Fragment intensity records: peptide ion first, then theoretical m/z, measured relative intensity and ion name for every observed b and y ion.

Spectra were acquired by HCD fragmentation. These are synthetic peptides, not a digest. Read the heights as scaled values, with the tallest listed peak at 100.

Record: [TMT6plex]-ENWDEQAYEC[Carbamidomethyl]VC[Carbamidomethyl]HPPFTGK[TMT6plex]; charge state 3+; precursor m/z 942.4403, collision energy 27
{359.213, 6} b1|{376.276, 8} y1|
{389.737, 5} y5^2|{433.297, 5} y2|
{438.263, 80} y6^2|{506.793, 9} y7^2|
{534.345, 5} y3|{586.808, 7} y8^2|
{636.342, 3} y9^2|{681.413, 5} y4|
{716.357, 3} y10^2|{774.362, 10} b4|
{778.466, 23} y5|{862.410, 5} y12^2|
{875.519, 100} y6|{903.405, 7} b5|
{975.901, 26} b13^2|{1012.578, 5} y7|
{1024.427, 6} b14^2|{1026.479, 5} y15^2|
{1031.463, 7} b6|{1102.500, 12} b7|
{1172.608, 6} y8|{1394.606, 7} b9

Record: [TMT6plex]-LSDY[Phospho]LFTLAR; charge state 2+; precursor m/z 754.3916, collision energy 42
{175.119, 100} y1|{246.156, 29} y2|
{343.254, 45} b1|{359.240, 24} y3|
{430.286, 13} b2|{460.288, 19} y4|
{545.313, 76} b3|{607.356, 12} y5|
{720.440, 6} y6|{788.343, 41} b4|
{901.427, 37} b5|{963.470, 20} y7|
{1048.495, 13} b6|{1078.497, 4} y8|
{1149.543, 2} b7|{1165.529, 13} y9

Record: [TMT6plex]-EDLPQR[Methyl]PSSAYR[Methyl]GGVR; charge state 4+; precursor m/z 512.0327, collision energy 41
{175.119, 28} y1|{274.187, 2} y2|
{331.209, 4} y3|{355.193, 3} y10^3|
{359.213, 11} b1|{361.209, 2} y6^2|
{388.230, 33} y4|{396.727, 2} y7^2|
{440.243, 4} y8^2|{454.585, 1} y12^3|
{474.240, 100} b2|{483.759, 11} y9^2|
{486.936, 9} y13^3|{491.780, 8} b6^2|
{524.630, 58} y14^3|{532.286, 62} y10^2|
{540.306, 12} b7^2|{562.973, 7} y15^3|
{572.307, 3} b13^3|{587.324, 47} b3|
{624.337, 4} b15^3|{627.338, 9} b9^2|
{662.857, 9} b10^2|{684.377, 3} b4|
{744.388, 3} b11^2|{812.435, 4} b5|
{829.447, 3} b12^2

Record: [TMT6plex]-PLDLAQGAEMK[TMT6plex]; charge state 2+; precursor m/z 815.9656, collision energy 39
{327.223, 2} b1|{376.276, 34} y1|
{440.307, 17} b2|{507.316, 22} y2|
{555.334, 100} b3|{636.359, 10} y3|
{668.418, 25} b4|{707.396, 6} y4|
{739.455, 18} b5|{764.417, 21} y5|
{867.514, 10} b6|{892.476, 9} y6|
{924.535, 6} b7|{963.513, 12} y7|
{995.572, 7} b8|{1076.597, 12} y8|
{1124.615, 7} b9|{1191.624, 4} y9|
{1255.655, 3} b10|{1304.708, 1} y10

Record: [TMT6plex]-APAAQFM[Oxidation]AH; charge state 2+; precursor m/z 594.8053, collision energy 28
{156.077, 100} y1|{227.114, 40} y2|
{301.207, 33} b1|{374.149, 10} y3|
{444.705, 2} y8^2|{469.297, 8} b3|
{521.218, 9} y4|{540.334, 19} b4|
{668.393, 55} b5|{720.313, 2} y6|
{815.461, 31} b6|{888.403, 18} y8|
{962.497, 28} b7|{1033.534, 42} b8

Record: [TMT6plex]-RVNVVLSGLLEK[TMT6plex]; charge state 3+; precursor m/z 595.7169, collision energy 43
{193.639, 5} b1^2|{243.174, 1} b2^2|
{300.195, 36} b3^2|{309.705, 1} y3^2|
{349.729, 37} b4^2|{376.276, 94} y1|
{386.271, 11} b1|{399.263, 67} b5^2|
{455.805, 28} b6^2|{499.321, 23} b7^2|
{505.318, 100} y2|{527.832, 43} b8^2|
{584.374, 10} b9^2|{599.383, 10} b3|
{618.402, 62} y3|{640.916, 2} b10^2|
{698.451, 21} b4|{731.486, 9} y4|
{788.508, 18} y5|{797.519, 18} b5|
{875.540, 21} y6|{910.604, 4} b6|
{988.624, 7} y7|{997.636, 3} b7|
{1054.657, 18} b8|{1167.741, 4} b9

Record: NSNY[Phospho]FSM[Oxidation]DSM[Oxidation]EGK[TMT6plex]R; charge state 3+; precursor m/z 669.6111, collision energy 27
{175.119, 6} y1|{202.082, 25} b2|
{316.125, 6} b3|{433.242, 4} y5^2|
{476.758, 23} y6^2|{534.271, 14} y7^2|
{559.155, 24} b4|{607.789, 20} y8^2|
{651.305, 81} y9^2|{724.839, 100} y10^2|
{846.354, 49} y11^2|{903.375, 33} y12^2

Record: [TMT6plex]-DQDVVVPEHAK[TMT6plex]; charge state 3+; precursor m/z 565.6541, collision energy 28
{292.690, 36} y3^2|{345.197, 1} b1|
{357.211, 3} y4^2|{376.276, 12} y1|
{405.737, 100} y5^2|{447.313, 25} y2|
{455.271, 13} y6^2|{554.340, 5} y8^2|
{584.372, 16} y3|{588.283, 16} b3|
{624.825, 6} b9^2|{660.343, 4} b10^2|
{687.351, 27} b4|{713.414, 5} y4|
{786.419, 49} b5|{810.467, 49} y5|
{885.488, 47} b6|{909.536, 2} y6|
{1111.583, 6} b8

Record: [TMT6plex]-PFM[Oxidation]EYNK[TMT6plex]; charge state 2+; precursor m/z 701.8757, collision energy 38
{327.223, 10} b1|{376.276, 81} y1|
{474.291, 99} b2|{490.319, 77} y2|
{621.327, 12} b3|{653.382, 100} y3|
{750.369, 12} b4|{782.425, 52} y4|
{913.433, 5} b5|{929.460, 5} y5|
{1027.476, 6} b6|{1076.528, 3} y6

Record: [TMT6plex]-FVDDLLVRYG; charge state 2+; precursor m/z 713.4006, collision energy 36
{239.103, 19} y2|{377.239, 54} b1|
{395.204, 19} y3|{476.307, 21} b2|
{494.272, 6} y4|{591.334, 61} b3|
{594.353, 12} b8^2|{607.356, 9} y5|
{706.361, 100} b4|{720.440, 86} y6|
{819.445, 66} b5|{835.467, 43} y7|
{932.529, 29} b6|{950.494, 7} y8|
{1031.597, 10} b7|{1049.563, 14} y9